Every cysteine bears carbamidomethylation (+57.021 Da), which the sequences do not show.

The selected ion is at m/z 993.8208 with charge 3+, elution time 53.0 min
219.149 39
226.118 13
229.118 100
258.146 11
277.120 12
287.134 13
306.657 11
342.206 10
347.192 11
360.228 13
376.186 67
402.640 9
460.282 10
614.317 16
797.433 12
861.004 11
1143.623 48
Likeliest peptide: VEFVIAATDCTGQEVTDPAKCNLLAEK [toss-up]
Ion assignments: b2+ (229.118); y2-H2O+ (258.146); internal-EF (277.120); internal-TGQ (287.134); y3+ (347.192); internal-FVI (360.228); b3+ (376.186); y4+ (460.282); y10+ (1143.623)

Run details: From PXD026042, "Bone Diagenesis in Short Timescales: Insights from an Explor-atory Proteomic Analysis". The material is from Rattus rattus. The sample: material: limb bone; extract: acid-insoluble guanidine hydrochloride extract. Protein digestion was performed with trypsin. Instrument = Q Exactive HF.